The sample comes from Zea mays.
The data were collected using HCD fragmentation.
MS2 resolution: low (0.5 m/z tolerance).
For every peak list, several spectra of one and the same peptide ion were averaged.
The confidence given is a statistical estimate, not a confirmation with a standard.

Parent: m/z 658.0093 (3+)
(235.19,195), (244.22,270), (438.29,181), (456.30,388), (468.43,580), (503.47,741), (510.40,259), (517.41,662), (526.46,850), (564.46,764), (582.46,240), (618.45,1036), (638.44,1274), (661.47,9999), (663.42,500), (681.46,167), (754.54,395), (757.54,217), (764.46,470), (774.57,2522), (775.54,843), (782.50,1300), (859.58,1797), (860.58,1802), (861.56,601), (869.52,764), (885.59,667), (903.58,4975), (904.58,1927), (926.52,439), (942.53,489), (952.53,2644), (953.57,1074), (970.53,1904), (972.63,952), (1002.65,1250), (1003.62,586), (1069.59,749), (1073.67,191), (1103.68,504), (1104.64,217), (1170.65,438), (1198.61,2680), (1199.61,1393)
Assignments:
564.46,y4
661.47,y5
774.57,y6
903.58,y7
1002.65,y8
1103.68,y9
438.29,b4
638.44,b6
782.50,b8
869.52,b9
970.53,b10
1069.59,b11
1198.61,b12
757.54,y6-NH3
885.59,y7-H2O
764.46,b8-H2O
952.53,b10-H2O
526.46,b11-H2O++
754.54,a8
775.54,y6 isotope
904.58,y7 isotope
953.57,b10-H2O isotope
1003.62,y8 isotope
1104.64,y9 isotope
1199.61,b12 isotope
Candidate: RPSPAEGSSTVEIPEFLR, probability 0.99
Modified residues: none | Calculated monoisotopic mass: 1971.0062 Da | Intensity explained: 77% | Cleavages seen: 9 of 17 | Residues whose order the peaks leave open: R1-P4, A5-E6, G7-S8, E15-R18